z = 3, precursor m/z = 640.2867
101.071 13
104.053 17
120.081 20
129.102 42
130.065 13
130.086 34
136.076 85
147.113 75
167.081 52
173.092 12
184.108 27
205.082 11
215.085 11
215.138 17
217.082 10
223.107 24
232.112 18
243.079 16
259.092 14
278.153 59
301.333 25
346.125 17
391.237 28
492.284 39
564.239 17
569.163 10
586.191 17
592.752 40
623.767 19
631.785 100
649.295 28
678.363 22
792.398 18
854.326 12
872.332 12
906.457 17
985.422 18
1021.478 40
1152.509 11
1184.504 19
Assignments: 147.113 [y1 +K] | 564.239 [y10^2+] | 1184.504 [y11 +G] | 592.752 [y11^2+] | 649.295 [y12^2+ +L] | 129.102 [y1-18] | 130.086 [y1-17] | 223.107 [a2] | 346.125 [int. SEE] | 101.071 [Imm-Q] | 136.076 [Imm-Y]
What it could be:
* YSEEILGPLDHDDQCGK	fairly confident, 90%
Modifications: none; Mass error: -1.7 ppm; Cleavages seen: 4 of 16; Protein: Plexin-A4 (Plxna4, Q80UG2); Position in protein: 1859-1875; Observed mass: 1917.838 Da; Order taken from the database: Y1-I5, P8-G16
Apparently also in the isolation window: QMDNNWTLMK (2+, m/z 640.79): 278.153 [y2] | 391.237 [y3] | 492.284 [y4] | 678.363 [y5] | 1021.478 [y8] | 1152.509 [y9]

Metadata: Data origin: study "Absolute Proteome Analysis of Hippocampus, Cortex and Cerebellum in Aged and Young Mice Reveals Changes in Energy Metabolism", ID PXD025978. The sample material stems from Mus musculus. Protein cleavage by trypsin. Spectra were recorded on Q Exactive HF using HCD fragmentation.